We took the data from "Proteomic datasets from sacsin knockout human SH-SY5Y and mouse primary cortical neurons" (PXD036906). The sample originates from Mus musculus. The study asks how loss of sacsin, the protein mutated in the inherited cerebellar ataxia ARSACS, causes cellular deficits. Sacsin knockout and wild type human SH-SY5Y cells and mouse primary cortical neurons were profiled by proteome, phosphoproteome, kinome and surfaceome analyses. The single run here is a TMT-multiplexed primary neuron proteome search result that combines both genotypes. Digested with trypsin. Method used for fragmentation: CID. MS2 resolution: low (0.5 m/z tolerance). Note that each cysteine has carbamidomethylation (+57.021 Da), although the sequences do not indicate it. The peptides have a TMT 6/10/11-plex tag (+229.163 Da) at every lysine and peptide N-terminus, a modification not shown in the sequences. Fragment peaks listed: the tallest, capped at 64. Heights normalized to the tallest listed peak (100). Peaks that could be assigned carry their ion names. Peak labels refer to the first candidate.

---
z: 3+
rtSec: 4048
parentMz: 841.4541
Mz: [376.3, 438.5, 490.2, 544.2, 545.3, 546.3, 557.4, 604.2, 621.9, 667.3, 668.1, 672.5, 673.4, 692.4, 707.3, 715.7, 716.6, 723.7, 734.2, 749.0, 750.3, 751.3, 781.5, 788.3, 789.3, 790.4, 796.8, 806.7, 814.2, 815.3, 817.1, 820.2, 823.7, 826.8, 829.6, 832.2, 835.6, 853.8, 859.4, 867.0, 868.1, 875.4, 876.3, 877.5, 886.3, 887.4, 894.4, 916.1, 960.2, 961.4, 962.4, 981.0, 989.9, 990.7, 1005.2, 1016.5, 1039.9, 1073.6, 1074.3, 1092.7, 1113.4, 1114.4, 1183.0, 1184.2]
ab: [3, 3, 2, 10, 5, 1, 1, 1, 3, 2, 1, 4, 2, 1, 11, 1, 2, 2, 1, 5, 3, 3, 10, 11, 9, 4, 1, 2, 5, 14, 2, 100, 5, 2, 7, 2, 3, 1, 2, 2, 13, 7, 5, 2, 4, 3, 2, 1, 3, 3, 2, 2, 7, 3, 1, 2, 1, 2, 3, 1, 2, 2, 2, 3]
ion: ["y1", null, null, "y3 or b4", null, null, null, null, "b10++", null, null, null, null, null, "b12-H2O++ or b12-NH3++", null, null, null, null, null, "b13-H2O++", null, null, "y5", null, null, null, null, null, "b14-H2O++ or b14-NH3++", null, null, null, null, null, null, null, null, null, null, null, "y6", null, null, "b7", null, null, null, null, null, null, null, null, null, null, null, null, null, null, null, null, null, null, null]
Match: VTGGQTIQVETSSESPFPAK isolated at M+1 - very low
Neutral mass: 2521.340 Da (M+1 peak)